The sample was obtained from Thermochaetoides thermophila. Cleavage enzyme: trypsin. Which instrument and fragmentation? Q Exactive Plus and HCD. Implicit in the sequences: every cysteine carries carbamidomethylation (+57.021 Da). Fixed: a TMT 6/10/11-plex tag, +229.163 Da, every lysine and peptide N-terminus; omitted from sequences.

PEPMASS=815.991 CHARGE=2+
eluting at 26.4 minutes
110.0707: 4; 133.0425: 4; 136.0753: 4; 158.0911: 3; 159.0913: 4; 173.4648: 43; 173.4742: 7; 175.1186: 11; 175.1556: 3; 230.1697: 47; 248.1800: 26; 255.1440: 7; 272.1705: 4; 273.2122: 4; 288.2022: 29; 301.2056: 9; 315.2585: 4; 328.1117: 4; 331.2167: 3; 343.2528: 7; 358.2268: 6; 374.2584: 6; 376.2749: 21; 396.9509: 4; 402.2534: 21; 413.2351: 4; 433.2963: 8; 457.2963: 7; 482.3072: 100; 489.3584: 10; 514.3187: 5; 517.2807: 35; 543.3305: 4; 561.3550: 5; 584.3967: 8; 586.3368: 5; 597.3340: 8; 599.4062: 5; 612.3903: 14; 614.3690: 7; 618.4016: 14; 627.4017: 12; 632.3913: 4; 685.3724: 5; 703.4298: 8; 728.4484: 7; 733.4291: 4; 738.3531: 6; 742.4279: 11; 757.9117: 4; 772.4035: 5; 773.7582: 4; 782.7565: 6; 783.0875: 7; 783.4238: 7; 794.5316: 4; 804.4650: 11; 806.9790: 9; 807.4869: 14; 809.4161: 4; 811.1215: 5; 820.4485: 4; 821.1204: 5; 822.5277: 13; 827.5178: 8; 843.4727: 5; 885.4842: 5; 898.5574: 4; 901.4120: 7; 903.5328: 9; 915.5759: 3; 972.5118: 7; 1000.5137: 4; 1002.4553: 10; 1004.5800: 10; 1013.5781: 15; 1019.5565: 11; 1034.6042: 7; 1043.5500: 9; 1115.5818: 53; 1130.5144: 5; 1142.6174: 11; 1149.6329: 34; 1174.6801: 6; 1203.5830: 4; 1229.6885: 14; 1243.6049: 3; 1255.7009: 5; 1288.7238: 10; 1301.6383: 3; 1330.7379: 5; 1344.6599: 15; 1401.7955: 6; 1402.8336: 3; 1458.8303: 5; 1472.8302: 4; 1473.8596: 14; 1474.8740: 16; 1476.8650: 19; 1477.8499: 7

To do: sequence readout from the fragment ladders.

For precursor m/z 815.991 and charge 2+: neutral mass 1629.967 Da.

In the y series, reading runs from the C-terminus and begins at water plus a proton (19.018):
y1 376.2749: +357.2571 = K(+229.16)
y2 489.3584: +113.0835 = L/I
y3 618.4016: +129.0432 = E
y4 733.4291: +115.0275 = D
y5 804.4650: +71.0359 = A
y6 903.5328: +99.0678 = V
y7 1004.5800: +101.0472 = T
y9 1174.6801: +170.1001 = perhaps A + V, or G + L/I (order unknown)
y10 1288.7238: +114.0437 = N
From the last y ion up to MH+: 342.25 = L/I with the terminal +229.16

b series | from N-terminus | start H+ (1.007):
b1 343.2528: +342.2455 = L/I with the terminal +229.16
b2 457.2963: +114.0435 = N
b3 514.3187: +57.0224 = G
b4 627.4017: +113.0830 = L/I
b5 728.4484: +101.0467 = T
b6 827.5178: +99.0694 = V
b7 898.5574: +71.0396 = A
b8 1013.5781: +115.0207 = D
b9 1142.6174: +129.0393 = E
b10 1255.7009: +113.0835 = L/I
Delta mass, final b ion to full peptide (MH+ minus water): 357.26 = K(+229.16)

Matched to LNGLTVADEIK, 1629.971 Da calc. Telling L from I takes more than these masses.

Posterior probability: 0.99
Peaks accounted for: y1 (376.2749) | y2 (489.3584) | y3 (618.4016) | y4 (733.4291) | y5 (804.4650) | y6 (903.5328) | y7 (1004.5800) | y9 (1174.6801) | y10 (1288.7238) | b1 (343.2528) | b2 (457.2963) | b3 (514.3187) | b4 (627.4017) | b5 (728.4484) | b6 (827.5178) | b7 (898.5574) | b8 (1013.5781) | b9 (1142.6174) | b10 (1255.7009) | a1 (315.2585) | a4 (599.4062) | p-H2O(2+) (806.9790) | whole tag (230.1697) | p-H2O(2+) 13C (807.4869)
Probably mixed in: ATPLPIPDDPLPR, charge 2, m/z 815.97; its peaks: y1 (175.1186) | y2 (272.1705) | b2 (402.2534) | y4 (482.3072) | y5 (597.3340) | b4 (612.3903) | y7 (809.4161) | b6 (822.5277) | y9 (1019.5565) | b8 (1034.6042) | b9 (1149.6329) | y11 (1229.6885) | y12 (1330.7379)